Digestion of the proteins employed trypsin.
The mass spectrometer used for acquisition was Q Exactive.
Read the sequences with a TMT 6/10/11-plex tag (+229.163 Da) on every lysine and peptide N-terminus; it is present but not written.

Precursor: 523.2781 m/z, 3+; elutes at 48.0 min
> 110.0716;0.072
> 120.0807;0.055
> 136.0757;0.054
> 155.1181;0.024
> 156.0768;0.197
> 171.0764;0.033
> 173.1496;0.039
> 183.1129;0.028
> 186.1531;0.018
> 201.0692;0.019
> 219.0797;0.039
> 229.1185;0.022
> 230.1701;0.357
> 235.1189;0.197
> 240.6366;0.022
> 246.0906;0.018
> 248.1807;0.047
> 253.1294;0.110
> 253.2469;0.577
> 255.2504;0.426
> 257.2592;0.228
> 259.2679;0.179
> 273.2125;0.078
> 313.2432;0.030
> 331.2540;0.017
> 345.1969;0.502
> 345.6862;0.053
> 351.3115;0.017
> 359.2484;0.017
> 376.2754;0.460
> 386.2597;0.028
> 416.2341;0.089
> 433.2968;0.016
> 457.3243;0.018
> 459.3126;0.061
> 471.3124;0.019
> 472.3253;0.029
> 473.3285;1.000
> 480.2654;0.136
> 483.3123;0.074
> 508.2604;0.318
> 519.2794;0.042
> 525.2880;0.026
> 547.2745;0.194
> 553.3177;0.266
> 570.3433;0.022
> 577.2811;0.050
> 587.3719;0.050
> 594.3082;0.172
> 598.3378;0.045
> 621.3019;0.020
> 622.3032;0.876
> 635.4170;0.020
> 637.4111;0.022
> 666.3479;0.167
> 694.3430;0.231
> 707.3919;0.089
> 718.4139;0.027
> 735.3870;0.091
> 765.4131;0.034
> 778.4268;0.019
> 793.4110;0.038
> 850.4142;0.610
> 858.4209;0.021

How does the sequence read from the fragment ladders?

Neutral mass 1566.812 Da (precursor m/z 523.2781, 3+).

Beginning at water plus a proton (19.018), read the y ions from the C-terminus:
y1 376.2754: +357.2576 = K(+229.16)
y2 473.3285: +97.0531 = P
y3 587.3719: +114.0434 = N
y4 718.4139: +131.0420 = M
Subtracting the last y ion from MH+: 849.41 = a stretch that the mass alone does not identify

Series: b; read from: N-terminus; start: a proton (1.007):
b1 345.1969: +344.1896 = D with the terminal +229.16
b2 508.2604: +163.0635 = Y
b3 622.3032: +114.0428 = N
b4 735.3870: +113.0838 = L/I
b5 850.4142: +115.0272 = D

Match: DYNIDMNPK, calculated mass 1566.812 Da. The mass differences alone cannot distinguish L from I.

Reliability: 0.99
Peak labels: 473.3285 y2, 622.3032 b3, 850.4142 b5, 345.1969 b1, 376.2754 y1, 230.1701 tag ion, 508.2604 b2, 594.3082 a3, 480.2654 a2, 735.3870 b4, 707.3919 a4, 136.0757 Y immonium, 587.3719 y3, 718.4139 y4, 570.3433 y3-NH3, 229.1185 int. ID, 246.0906 int. MN, 359.2484 y1-NH3